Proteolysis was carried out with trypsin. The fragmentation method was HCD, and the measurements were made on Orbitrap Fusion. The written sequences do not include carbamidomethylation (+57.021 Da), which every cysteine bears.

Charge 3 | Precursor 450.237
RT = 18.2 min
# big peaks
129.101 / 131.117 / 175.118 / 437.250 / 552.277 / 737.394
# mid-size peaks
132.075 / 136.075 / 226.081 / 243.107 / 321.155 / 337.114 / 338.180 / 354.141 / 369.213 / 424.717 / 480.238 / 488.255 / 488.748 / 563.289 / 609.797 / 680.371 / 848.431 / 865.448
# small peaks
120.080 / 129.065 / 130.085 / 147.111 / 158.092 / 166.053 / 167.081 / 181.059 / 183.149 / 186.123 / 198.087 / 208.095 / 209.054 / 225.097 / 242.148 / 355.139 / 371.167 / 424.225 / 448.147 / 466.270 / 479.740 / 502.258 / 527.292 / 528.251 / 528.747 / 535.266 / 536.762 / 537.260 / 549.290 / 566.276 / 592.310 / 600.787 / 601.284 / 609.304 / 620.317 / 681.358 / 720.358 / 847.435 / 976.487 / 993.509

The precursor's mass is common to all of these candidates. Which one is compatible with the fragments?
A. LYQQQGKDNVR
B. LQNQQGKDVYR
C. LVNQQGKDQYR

B (LQNQQGKDVYR). How many b and y ions match? 1 for A, 9 for B and 2 for C.

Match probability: 0.99
Interpreted peaks: y6 = 737.394, y4 = 552.277, y3 = 437.250, y1 = 175.118, y7 = 865.448, y2 = 338.180, y7-NH3 = 848.431, y8-NH3^2+ = 488.748, int(QN) = 243.107, y10-NH3^2+ = 609.797, imm(Y) = 136.075, y7-NH3^2+ = 424.717, y2-NH3 = 321.155, y5 = 680.371, y8-H2O^2+ = 488.255, y10-H2O^2+ = 609.304, b2 = 242.148, y7-H2O^2+ = 424.225, int(GK) = 186.123, y7-H2O = 847.435, y8 = 993.509, int(QNQ) = 371.167, y1-NH3 = 158.092, y8-NH3 = 976.487, y6-NH3 = 720.358